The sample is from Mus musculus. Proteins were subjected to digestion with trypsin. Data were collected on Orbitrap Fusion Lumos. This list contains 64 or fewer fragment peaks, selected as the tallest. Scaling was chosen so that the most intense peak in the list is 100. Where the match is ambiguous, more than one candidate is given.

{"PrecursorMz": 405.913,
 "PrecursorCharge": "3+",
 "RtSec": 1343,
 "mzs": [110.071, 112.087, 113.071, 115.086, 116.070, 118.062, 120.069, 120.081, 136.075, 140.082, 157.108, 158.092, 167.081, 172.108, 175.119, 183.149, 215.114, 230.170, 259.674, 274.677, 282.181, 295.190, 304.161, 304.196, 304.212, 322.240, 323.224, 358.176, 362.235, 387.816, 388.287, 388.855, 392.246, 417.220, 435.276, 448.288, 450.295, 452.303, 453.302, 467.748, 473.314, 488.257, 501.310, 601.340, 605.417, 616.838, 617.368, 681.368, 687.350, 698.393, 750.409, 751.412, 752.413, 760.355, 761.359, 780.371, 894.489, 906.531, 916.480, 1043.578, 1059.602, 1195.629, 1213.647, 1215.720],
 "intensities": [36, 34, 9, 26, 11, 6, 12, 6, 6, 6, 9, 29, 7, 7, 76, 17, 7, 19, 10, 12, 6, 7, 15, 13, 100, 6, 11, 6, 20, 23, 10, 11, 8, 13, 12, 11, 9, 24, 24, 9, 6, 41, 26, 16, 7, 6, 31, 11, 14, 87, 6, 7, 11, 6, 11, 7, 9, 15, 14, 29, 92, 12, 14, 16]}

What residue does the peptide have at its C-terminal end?
Arginine (R).

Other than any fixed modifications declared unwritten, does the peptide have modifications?
Yes, the peptide has a TMTpro tag on the N-terminus.

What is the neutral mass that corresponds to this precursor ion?
Neutral mass: 1214.717 Da; formula: (m/z − 1.00728) × 3.

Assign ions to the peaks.
112.087 = imm. R-NH3, 157.108 = y1-H2O+, 158.092 = y1-NH3+, 175.119 = y1+, 215.114 = y2-NH3+, 259.674 = b2++, 282.181 = internal-PIA, 362.235 = b1+, 417.220 = y4+, 488.257 = y5+, 501.310 = b2-NH3+, 601.340 = y6+, 681.368 = y7-NH3+, 698.393 = y7+, 1215.720 = precursor+

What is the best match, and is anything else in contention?
(+304.21)-GRPIAGQGR
Assignment confidence: very strong

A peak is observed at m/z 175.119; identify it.
m/z 175.119 = y1+; the last residue (R), charge 1+.